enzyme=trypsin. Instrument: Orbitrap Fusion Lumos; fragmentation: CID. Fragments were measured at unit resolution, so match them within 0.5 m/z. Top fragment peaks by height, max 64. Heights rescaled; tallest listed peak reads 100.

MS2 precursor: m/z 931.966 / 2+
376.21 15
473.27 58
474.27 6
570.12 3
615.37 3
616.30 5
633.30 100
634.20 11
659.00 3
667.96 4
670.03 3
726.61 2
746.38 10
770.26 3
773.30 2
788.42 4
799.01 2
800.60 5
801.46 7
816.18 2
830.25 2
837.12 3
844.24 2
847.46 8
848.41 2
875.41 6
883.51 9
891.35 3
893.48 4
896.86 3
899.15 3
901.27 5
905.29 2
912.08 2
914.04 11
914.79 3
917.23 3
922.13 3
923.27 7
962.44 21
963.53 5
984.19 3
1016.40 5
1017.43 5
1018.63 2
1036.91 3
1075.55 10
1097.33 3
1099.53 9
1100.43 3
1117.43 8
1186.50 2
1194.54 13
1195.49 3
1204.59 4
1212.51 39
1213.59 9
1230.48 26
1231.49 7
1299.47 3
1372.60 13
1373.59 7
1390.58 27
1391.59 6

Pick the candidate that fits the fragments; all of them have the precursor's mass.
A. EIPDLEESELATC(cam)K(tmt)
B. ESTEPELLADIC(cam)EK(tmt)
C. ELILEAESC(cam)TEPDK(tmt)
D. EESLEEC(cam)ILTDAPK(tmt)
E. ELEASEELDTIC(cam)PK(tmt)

E - ELEASEELDTIC(cam)PK(tmt). Per candidate, the matched b and y ions number 1 for A, 4 for B, 4 for C, 5 for D and 15 for E.

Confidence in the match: very high, 99%
Ion assignments:
633.30 → y3
473.27 → y2
1212.51 → b11-H2O
1390.58 → b12
1230.48 → b11
962.44 → y6
376.21 → y1
1372.60 → b12-H2O
634.20 → y3 isotope
746.38 → y4
1075.55 → y7
1213.59 → b11-H2O isotope
1099.53 → b10-H2O
847.46 → y5
1117.43 → b10
1231.49 → b11 isotope
1373.59 → b12-H2O isotope
474.27 → y2 isotope
1391.59 → b12 isotope
963.53 → y6 isotope
1016.40 → b9
901.27 → b8
616.30 → y3-NH3
1204.59 → y8
788.42 → b7
615.37 → y3-H2O
1100.43 → b10-H2O isotope
770.26 → b7-H2O
848.41 → y5 isotope
1186.50 → y8-H2O